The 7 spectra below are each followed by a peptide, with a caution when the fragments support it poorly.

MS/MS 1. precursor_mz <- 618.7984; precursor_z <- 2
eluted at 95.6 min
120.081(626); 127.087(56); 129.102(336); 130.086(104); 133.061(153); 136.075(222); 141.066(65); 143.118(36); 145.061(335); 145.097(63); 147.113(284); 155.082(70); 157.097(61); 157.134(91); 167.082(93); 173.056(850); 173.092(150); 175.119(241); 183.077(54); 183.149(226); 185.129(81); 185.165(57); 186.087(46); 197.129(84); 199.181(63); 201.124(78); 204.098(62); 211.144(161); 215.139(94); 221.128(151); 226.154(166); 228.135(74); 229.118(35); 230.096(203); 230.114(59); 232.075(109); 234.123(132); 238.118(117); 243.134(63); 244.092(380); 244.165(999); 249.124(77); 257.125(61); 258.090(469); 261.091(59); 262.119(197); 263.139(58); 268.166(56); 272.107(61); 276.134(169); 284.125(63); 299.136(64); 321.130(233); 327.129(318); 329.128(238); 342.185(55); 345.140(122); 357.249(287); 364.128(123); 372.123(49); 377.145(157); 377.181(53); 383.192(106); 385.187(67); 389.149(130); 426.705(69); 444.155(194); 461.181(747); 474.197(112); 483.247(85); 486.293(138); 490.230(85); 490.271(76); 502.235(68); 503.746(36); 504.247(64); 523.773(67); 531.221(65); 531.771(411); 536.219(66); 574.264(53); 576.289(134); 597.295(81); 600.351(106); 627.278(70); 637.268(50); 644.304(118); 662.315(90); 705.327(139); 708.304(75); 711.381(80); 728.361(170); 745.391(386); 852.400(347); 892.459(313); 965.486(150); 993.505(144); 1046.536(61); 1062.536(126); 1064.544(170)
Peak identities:
147.113,y1 +K
244.165,y2 +P
357.249,y3 +L
486.293,y4 +E
745.391,y6 +QM
892.459,y7 +F
993.505,y8 +T
1064.544,y9 +A
173.056,b1 +[+43.0058]-E
244.092,b2 +A
345.140,b3 +T
129.102,y1-H2O
130.086,y1-NH3
226.154,y2-H2O
728.361,y6-NH3
1046.536,y9-H2O
523.773,y9-H2O++
327.129,b3-H2O
474.197,b4-H2O
145.061,a1
377.181,TFQ internal
389.149,QME internal
502.235,QMEL internal
536.219,FQME internal
120.081,immonium F
Leading candidate: [+43.0058]-EATFQMELPK 90%
Modified residues: carbamylation on the N-terminus | Monoisotopic mass: 1235.5856 Da | Precursor error: -2.7 ppm | Bond coverage: 8 of 9 | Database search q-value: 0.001 | Precursor neutral mass: 1235.582 Da | Residues the ladder does not order: Q5-M6

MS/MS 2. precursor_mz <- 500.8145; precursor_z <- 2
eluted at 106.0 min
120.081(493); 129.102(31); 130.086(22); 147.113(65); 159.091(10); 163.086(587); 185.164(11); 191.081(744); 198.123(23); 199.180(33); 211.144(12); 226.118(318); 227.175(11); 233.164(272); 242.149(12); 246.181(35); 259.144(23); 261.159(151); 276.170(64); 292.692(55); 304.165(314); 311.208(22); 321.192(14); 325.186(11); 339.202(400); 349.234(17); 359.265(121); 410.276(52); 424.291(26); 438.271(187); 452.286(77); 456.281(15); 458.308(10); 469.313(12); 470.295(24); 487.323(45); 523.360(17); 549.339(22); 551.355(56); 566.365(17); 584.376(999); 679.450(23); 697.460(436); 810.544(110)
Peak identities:
147.113,y1 +K
246.181,y2 +V
359.265,y3 +I
487.323,y4 +Q
584.376,y5 +P
292.692,y5++
697.460,y6 +I
349.234,y6++
810.544,y7 +I
191.081,b1 +[+43.0058]-F
304.165,b2 +I
129.102,y1-H2O
130.086,y1-NH3
469.313,y4-H2O
470.295,y4-NH3
163.086,a1
276.170,a2
198.123,PQ-CO internal
199.180,II-CO internal
211.144,IP internal
226.118,PQ internal
227.175,II internal
242.149,QI internal
339.202,IPQ internal
438.271,PQIV internal
452.286,IIPQ internal
120.081,immonium F
Leading candidate: [+43.0058]-FIIPQIVK 90%
Modified residues: carbamylation on the N-terminus | Monoisotopic mass: 999.6117 Da | Precursor error: +2.7 ppm | Bond coverage: 7 of 7 | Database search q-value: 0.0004 | Precursor neutral mass: 999.614 Da | Residues the ladder does not order: none

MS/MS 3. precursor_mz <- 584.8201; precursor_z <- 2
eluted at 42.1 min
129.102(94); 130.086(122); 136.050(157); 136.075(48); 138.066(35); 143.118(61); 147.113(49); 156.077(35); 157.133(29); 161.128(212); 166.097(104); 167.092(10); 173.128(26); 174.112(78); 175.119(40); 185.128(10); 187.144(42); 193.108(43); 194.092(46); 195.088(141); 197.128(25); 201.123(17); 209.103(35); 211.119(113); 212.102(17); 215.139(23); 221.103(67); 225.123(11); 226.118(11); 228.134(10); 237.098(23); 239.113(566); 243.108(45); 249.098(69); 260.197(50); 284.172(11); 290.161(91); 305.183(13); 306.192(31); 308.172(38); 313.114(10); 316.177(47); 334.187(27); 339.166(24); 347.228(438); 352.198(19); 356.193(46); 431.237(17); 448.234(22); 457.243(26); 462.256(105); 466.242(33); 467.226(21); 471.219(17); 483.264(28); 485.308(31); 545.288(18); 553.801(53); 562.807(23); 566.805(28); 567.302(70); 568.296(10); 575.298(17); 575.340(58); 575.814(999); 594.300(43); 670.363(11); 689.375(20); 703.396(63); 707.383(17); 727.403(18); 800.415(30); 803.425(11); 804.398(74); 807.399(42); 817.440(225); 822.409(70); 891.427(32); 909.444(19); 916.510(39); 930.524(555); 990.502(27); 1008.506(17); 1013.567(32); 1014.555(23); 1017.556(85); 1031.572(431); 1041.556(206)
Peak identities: no ion series assigned
Leading candidate: no confident match
Precursor neutral mass: 1167.626 Da

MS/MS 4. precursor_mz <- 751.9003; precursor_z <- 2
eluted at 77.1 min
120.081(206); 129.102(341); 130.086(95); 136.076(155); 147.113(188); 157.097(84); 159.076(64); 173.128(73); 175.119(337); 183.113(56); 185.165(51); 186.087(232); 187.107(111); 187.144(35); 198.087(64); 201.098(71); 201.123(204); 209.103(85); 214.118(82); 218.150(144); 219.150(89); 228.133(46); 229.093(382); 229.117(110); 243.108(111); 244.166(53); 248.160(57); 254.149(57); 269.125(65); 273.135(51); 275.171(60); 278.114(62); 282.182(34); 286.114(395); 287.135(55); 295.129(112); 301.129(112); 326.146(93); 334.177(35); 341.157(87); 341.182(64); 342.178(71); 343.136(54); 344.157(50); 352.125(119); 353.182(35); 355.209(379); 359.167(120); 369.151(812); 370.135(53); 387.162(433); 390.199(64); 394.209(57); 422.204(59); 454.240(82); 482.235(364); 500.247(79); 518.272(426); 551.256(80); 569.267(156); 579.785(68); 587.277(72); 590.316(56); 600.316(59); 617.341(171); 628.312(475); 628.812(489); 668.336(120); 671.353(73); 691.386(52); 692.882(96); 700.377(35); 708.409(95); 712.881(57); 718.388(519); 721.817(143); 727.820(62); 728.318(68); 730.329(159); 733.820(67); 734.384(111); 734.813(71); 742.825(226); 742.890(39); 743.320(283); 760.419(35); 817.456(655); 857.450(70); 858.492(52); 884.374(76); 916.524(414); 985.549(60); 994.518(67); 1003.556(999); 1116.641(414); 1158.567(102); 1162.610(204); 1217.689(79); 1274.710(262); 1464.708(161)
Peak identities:
147.113,y1 +K
218.150,y2 +A
355.209,y3 +H
518.272,y4 +Y
617.341,y5 +V
718.388,y6 +T
817.456,y7 +V
916.524,y8 +V
1003.556,y9 +S
1116.641,y10 +L
1217.689,y11 +T
1274.710,y12 +G
229.093,b2 +[+43.0058]-GQ
286.114,b3 +G
387.162,b4 +T
500.247,b5 +L
587.277,b6 +S
129.102,y1-H2O
130.086,y1-NH3
201.123,y2-NH3
600.316,y5-NH3
700.377,y6-H2O
692.882,y13-H2O++
369.151,b4-H2O
370.135,b4-NH3
482.235,b5-H2O
569.267,b6-H2O
668.336,b7-H2O
201.098,a2
359.167,a4
742.890,prec-H2O++
159.076,GT internal
186.087,QG internal
187.107,SV internal
209.103,HA internal
269.125,QGT-H2O internal
273.135,YH-CO internal
287.135,QGT internal
301.129,YH internal
136.076,immonium Y
Leading candidate: [+43.0058]-GQGTLSVVTVYHAK 90%
Modified residues: carbamylation on the N-terminus | Monoisotopic mass: 1501.7889 Da | Precursor error: -1.9 ppm | Bond coverage: 12 of 13 | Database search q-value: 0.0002 | Precursor neutral mass: 1501.786 Da | Residues the ladder does not order: G1-Q2

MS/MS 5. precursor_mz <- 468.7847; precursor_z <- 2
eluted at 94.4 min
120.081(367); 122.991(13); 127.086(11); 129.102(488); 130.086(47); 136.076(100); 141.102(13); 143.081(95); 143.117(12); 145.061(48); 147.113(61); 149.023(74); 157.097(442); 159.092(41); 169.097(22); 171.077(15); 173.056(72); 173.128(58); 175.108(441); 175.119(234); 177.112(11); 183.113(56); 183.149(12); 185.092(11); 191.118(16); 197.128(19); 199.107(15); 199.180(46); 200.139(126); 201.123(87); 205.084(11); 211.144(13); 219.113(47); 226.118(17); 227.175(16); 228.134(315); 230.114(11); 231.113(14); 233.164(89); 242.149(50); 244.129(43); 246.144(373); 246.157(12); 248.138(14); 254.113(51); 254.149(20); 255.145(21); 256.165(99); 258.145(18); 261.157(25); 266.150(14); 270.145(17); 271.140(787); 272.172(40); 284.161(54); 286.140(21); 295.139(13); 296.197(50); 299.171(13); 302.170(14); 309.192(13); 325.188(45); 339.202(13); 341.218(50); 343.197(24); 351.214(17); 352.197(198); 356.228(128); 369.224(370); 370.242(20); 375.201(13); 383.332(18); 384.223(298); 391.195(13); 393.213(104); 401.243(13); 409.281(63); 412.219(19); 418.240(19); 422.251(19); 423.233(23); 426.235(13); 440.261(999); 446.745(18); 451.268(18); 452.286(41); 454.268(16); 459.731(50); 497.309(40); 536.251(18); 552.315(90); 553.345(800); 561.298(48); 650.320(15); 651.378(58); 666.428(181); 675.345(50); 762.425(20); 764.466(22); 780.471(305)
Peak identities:
175.119,y1 +R
272.172,y2 +P
369.224,y3 +P
440.261,y4 +A
553.345,y5 +I
666.428,y6 +L
780.471,y7 +N
157.097,b1 +[+43.0058]-I
271.140,b2 +N
384.223,b3 +L
497.309,b4 +I
255.145,y2-NH3
351.214,y3-H2O
352.197,y3-NH3
422.251,y4-H2O
423.233,y4-NH3
254.113,b2-NH3
129.102,a1
356.228,a3
141.102,AP-CO internal
169.097,AP internal
199.180,LI-CO internal
200.139,NL-CO internal
227.175,LI internal
228.134,NL internal
266.150,APP internal
341.218,NLI internal
Leading candidate: [+43.0058]-INLIAPPR 90%
Modified residues: carbamylation on the N-terminus | Monoisotopic mass: 935.5553 Da | Precursor error: -0.4 ppm | Bond coverage: 7 of 7 | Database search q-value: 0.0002 | Precursor neutral mass: 935.555 Da | Residues the ladder does not order: none

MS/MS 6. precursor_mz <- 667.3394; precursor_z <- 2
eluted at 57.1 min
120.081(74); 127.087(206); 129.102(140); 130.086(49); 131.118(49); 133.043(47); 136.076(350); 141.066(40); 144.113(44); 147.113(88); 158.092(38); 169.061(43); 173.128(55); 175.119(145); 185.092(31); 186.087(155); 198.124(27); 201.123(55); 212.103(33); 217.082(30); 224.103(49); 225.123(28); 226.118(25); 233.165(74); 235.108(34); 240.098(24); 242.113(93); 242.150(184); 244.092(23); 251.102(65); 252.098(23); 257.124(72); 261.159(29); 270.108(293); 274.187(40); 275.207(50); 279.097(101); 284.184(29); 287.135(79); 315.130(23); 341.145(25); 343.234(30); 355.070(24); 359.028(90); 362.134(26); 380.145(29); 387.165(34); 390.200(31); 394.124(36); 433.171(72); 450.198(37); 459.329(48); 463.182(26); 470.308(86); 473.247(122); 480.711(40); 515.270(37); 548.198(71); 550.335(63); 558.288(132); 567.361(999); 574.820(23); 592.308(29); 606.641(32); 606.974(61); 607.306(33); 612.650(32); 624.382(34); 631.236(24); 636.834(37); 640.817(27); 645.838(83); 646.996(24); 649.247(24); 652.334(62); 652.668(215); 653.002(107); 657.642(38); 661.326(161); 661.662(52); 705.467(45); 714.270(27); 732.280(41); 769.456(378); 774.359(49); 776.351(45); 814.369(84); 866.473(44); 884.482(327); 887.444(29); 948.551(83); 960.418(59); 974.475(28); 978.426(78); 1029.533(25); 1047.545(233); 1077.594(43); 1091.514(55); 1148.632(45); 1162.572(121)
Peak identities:
175.119,y1 +R
274.187,y2 +V
470.308,y4 +PV
567.361,y5 +P
284.184,y5++
769.456,y7 +TT
884.482,y8 +D
1047.545,y9 +Y
1162.572,y10 +D
287.135,b2 +[+43.0058]-KD
450.198,b3 +Y
158.092,y1-NH3
550.335,y5-NH3
866.473,y8-H2O
1029.533,y9-H2O
515.270,y9-H2O++
270.108,b2-NH3
433.171,b3-NH3
548.198,b4-NH3
649.247,b5-NH3
144.113,a1
217.082,DT internal
251.102,DY-CO internal
279.097,DY internal
362.134,YDT-H2O internal
380.145,YDT internal
394.124,DYD internal
136.076,immonium Y
Leading candidate: [+43.0058]-KDYDTTPPVVR 85%; alternatively K[+43.0058]DYDTTPPVVR 5%
Modified residues: carbamylation on the N-terminus | Monoisotopic mass: 1332.6674 Da | Precursor error: -2.3 ppm | Bond coverage: 8 of 10 | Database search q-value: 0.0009 | Precursor neutral mass: 1332.664 Da | Residues the ladder does not order: P8-V9

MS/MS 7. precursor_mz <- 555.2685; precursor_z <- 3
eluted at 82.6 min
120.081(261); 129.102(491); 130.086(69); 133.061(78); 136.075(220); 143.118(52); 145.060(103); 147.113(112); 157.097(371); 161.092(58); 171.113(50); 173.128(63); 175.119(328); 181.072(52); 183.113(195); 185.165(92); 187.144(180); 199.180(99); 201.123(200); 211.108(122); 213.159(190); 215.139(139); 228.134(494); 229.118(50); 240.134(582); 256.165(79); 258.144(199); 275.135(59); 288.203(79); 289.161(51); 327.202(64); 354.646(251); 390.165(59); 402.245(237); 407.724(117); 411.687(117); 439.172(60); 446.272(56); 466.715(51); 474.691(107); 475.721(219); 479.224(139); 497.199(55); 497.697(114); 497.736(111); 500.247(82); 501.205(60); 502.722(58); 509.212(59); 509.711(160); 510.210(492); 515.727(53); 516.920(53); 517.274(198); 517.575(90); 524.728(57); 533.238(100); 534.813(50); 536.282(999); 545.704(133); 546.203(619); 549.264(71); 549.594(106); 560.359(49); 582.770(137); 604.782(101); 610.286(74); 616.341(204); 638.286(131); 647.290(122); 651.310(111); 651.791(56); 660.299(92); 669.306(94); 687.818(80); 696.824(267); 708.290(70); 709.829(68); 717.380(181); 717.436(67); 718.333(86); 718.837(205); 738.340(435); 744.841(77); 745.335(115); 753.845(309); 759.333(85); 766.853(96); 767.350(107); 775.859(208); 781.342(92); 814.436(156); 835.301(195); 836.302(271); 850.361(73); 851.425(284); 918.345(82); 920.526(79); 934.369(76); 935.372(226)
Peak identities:
175.119,y1 +R
289.161,y2 +N
402.245,y3 +L
517.274,y4 +D
616.341,y5 +V
814.436,y7 +PT
407.724,y7++
669.306,y12++
718.837,y13++ +V
775.859,y14++ +N
517.575,y14+++
228.134,b2 +LN
327.202,b3 +V
708.290,b6 +E[+37.9469]VD
850.361,b8 +AA
500.247,y4-NH3
660.299,y12-H2O++
709.829,y13-H2O++
766.853,y14-H2O++
767.350,y14-NH3++
211.108,b2-NH3
549.264,prec-H2O+++
549.594,prec-NH3+++
240.134,AAP internal
Leading candidate: LNVEVDAAPTVDLNR + a calcium ion in place of two protons (+37.947 Da) (site open) 90%
Precursor neutral mass: 1662.784 Da

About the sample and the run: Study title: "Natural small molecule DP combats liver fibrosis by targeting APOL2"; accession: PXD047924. Sample organism: Homo sapiens. Sample conditions: strain: LX-2; material: hepatic stellate cells (live-cell labeling); comparison: 20 µM DP-PT probe versus 20 µM DP-PT probe plus 100 µM DP. Digest: trypsin. Instrument: Q Exactive; fragmentation: HCD.